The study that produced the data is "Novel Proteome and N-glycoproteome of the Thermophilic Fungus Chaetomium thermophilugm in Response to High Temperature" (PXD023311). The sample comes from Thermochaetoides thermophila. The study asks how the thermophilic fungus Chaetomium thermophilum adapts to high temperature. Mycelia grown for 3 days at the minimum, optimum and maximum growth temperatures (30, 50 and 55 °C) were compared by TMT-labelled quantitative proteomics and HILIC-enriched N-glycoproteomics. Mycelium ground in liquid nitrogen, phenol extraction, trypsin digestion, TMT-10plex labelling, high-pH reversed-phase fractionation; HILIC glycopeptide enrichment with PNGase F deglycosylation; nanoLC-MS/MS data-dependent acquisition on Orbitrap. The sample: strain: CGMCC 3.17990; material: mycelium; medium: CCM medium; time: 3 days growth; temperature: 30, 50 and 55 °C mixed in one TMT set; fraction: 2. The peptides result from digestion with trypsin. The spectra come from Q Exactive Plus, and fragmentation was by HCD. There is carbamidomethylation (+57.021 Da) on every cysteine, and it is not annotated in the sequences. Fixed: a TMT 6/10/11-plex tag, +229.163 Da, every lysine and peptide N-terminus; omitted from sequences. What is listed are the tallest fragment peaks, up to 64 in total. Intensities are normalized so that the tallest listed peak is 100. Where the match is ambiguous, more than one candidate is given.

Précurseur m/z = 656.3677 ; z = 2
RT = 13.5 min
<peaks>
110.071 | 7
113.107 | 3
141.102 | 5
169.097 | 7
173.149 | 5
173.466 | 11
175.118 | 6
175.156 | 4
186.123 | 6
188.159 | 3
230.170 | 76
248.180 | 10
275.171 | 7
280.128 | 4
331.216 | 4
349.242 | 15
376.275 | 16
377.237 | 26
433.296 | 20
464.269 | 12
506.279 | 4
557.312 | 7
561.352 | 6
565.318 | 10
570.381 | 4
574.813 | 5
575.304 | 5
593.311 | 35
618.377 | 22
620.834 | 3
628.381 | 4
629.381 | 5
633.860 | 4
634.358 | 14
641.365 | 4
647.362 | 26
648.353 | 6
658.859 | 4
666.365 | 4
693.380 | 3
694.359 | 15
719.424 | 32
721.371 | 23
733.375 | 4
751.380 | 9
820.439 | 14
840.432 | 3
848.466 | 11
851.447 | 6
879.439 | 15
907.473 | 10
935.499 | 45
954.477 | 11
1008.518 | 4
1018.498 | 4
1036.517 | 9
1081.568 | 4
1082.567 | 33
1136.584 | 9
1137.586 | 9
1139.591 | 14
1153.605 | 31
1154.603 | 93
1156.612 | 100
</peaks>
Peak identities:
m/z 376.275: y1 +K
m/z 433.296: y2 +G
m/z 561.352: y3 +Q
m/z 618.377: y4 +G
m/z 719.424: y5 +T
m/z 848.466: y6 +E
m/z 935.499: y7 +S
m/z 377.237: b1 +F
m/z 464.269: b2 +S
m/z 593.311: b3 +E
m/z 694.359: b4 +T
m/z 751.380: b5 +G
m/z 879.439: b6 +Q
m/z 575.304: b3-H2O
m/z 733.375: b5-H2O
m/z 349.242: a1
m/z 565.318: a3
m/z 666.365: a4
m/z 851.447: a6
m/z 647.362: prec-H2O^2
m/z 230.170: whole tag
Putative peptide: FSETGQGK
Confidence in the match: firm
Calculated monoisotopic mass: 1310.7236 Da
Error: -2.1 ppm
Bonds covered: 7 of 7
From protein: Tubulin alpha chain (CTHT_0015250, G0S1Y1)
Residues: 53-60
Taxon: Chaetomium thermophilum
Measured neutral mass: 1310.721 Da
Termini: one end was not made by the enzyme